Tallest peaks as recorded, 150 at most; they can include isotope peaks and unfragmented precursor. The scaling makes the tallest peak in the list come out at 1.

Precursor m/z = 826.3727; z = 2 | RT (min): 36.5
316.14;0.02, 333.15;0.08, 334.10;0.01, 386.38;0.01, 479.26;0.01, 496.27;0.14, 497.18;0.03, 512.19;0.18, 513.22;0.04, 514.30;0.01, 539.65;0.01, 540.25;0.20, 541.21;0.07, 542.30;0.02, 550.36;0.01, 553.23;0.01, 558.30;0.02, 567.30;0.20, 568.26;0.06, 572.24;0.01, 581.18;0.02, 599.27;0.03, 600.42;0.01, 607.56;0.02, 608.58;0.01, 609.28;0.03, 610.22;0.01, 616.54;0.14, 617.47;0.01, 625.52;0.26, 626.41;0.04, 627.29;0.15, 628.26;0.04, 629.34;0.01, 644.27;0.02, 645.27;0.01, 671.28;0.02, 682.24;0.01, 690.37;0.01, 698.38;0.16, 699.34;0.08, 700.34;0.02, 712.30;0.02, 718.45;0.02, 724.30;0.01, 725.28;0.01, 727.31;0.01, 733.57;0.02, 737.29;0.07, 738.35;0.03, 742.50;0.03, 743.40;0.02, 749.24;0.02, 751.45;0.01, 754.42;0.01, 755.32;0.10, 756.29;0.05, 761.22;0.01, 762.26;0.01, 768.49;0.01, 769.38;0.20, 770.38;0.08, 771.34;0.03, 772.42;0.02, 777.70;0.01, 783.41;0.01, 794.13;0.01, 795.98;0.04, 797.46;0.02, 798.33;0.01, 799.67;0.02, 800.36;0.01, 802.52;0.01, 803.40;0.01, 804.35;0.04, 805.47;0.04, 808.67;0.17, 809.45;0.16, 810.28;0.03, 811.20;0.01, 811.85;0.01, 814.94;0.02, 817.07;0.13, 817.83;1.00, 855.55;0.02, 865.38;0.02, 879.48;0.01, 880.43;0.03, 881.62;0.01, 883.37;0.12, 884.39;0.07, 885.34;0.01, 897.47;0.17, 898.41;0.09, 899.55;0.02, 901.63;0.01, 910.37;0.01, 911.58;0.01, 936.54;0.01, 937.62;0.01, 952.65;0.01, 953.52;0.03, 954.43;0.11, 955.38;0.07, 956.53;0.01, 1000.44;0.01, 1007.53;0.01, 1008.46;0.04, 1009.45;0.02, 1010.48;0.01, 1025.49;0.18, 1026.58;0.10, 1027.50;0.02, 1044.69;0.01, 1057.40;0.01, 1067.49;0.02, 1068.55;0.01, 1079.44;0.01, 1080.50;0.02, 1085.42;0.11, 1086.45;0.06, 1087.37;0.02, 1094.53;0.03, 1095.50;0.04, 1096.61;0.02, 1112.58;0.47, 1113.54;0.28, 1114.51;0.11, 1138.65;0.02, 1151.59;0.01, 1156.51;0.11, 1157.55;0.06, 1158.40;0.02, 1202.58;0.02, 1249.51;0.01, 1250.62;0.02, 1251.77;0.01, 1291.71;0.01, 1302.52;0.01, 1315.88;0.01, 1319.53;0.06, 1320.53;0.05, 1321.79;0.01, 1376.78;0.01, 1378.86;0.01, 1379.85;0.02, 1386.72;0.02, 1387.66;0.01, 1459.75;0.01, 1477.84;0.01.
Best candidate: (pyro)-QGSFHSQQAMAYGTR - very strong
Mods: cyclisation to pyroglutamate on the N-terminus
Theoretical neutral mass: 1650.7209 Da
Precursor error: +6.0 ppm
Intensity explained: 73%
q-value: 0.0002
Protein's organism: Acidithiobacillus caldus
Order not fixed by the main ion series: Q1-G2, S3-F4, G13-R15
Peaks accounted for: 817.83 -> precursor-H2O++; 1112.58 -> y10; 1113.54 -> y10 iso1; 625.52 -> y11++; 540.25 -> b5; 769.38 -> y7; 567.30 -> y5; 512.19 -> a5; 1025.49 -> y9; 897.47 -> y8; 698.38 -> y6; 627.29 -> b6; 496.27 -> y4; 616.54 -> y11-H2O++; 883.37 -> b8; 954.43 -> b9; 1156.51 -> b11; 1085.42 -> b10; 755.32 -> b7; 1026.58 -> y9 iso1; 898.41 -> y8 iso1; 699.34 -> y6 iso1; 770.38 -> y7 iso1; 333.15 -> y3; 541.21 -> b5 iso1; 955.38 -> b9 iso1; 737.29 -> b7-H2O; 884.39 -> b8 iso1; 568.26 -> y5 iso1; 1157.55 -> b11 iso1; 1319.53 -> b12; 1086.45 -> b10 iso1; 1320.53 -> b12 iso1; 756.29 -> b7 iso1; 1095.50 -> y10-NH3; 1008.46 -> y9-NH3; 628.26 -> b6 iso1; 599.27 -> a6; 880.43 -> y8-NH3; 497.18 -> y4 iso1; 742.50 -> y13++; 1094.53 -> y10-H2O; 609.28 -> b6-H2O; 865.38 -> b8-H2O; 1096.61 -> y10-NH3 iso1; 1009.45 -> y9-NH3 iso1; 881.62 -> y8-NH3 iso1

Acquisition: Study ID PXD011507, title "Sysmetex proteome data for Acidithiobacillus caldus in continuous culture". Sample organism: Acidithiobacillus caldus. Recorded for this sample: strain: DSM 8584; genome: GCF_000175575.2; setting: axenic continuous culture, 38 °C; medium: Mackintosh basal salt medium with 5 mM potassium tetrathionate, pH 2.0. The digestion used trypsin. Instrument and fragmentation method: LTQ Orbitrap Elite, CID. Fragment tolerance: 0.5 m/z.